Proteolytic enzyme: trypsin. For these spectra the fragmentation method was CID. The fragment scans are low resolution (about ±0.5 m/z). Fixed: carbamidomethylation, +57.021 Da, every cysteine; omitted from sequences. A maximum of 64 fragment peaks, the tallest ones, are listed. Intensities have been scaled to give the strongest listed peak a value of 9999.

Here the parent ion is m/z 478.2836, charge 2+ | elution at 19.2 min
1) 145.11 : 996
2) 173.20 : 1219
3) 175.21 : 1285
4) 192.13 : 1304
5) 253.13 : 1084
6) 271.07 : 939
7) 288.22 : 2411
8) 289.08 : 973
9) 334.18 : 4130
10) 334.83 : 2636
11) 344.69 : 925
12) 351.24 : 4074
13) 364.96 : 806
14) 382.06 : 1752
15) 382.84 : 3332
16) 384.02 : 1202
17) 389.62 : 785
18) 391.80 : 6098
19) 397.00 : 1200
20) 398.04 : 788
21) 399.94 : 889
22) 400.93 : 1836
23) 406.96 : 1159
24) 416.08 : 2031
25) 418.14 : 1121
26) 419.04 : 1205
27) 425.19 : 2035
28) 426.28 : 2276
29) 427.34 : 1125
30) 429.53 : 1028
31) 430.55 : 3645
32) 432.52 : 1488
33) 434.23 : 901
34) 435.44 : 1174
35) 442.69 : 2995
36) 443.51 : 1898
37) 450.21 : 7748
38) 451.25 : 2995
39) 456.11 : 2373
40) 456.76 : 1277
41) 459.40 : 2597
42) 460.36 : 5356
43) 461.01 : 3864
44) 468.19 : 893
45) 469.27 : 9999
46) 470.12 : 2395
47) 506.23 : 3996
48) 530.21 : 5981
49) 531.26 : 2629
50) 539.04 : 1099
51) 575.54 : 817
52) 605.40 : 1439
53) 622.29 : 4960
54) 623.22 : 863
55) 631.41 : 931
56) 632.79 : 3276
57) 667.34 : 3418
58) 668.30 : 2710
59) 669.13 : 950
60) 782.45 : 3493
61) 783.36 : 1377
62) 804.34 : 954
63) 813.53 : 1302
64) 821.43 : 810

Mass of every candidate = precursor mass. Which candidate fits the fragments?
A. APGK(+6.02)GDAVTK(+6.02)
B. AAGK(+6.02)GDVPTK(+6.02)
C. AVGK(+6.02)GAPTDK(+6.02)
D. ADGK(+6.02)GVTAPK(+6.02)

Candidate B, AAGK(+6.02)GDVPTK(+6.02).

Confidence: 95%
Interpreted peaks:
ion	m/z
y3	351.24
y4	450.21
y6	622.29
y8	813.53
y9++	442.69
b4	334.18
b6	506.23
p-H2O++	469.27
y4 isotope	451.25
y6 isotope	623.22